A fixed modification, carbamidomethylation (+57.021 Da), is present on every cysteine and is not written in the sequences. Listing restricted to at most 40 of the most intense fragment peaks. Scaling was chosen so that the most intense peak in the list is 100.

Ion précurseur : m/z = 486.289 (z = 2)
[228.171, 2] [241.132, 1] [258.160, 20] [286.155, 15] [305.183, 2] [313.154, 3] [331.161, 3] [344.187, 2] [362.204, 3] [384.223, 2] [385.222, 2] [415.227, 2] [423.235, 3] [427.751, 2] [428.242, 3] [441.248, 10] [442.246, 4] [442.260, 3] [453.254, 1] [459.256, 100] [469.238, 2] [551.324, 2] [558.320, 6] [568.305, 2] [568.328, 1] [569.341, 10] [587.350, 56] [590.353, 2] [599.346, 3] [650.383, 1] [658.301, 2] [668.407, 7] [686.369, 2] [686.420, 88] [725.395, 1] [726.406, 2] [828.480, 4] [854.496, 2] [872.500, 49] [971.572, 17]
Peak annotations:
- 305.183: y3 +TGK
- 362.204: y4 +G
- 459.256: y5 +P
- 587.350: y6 +K
- 686.420: y7 +V
- 872.500: y8 +W
- 286.155: b2 +VW
- 385.222: b3 +V
- 441.248: y5-18
- 569.341: y6-18
- 668.407: y7-18
- 854.496: y8-18
- 427.751: y8-18(2+)
- 428.242: y8-17(2+)
- 258.160: a2
- 971.572: precursor
- 228.171: internal VK
- 313.154: internal PGTG
- 384.223: internal KPGT
Top candidate: VWVKPGTGK
Est. probability: 99%
Mods: none
Share of listed intensity explained: 88%
Cleavages seen: 6 of 8
Protein: Small ribosomal subunit protein uS9 (rpsI, Q57DW2)
Protein's organism: Brucella abortus
Neutral mass: 970.563 Da
Order not fixed by the main ion series: T7-K9

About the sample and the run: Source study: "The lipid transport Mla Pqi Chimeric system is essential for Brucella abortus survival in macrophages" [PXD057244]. Sample species: Brucella abortus. Recorded for this sample: material: cell lysate; extract: Strep-tag affinity pull-down of MpcA (MagStrep XT beads). The proteins underwent trypsin digestion. Instrument = timsTOF Pro.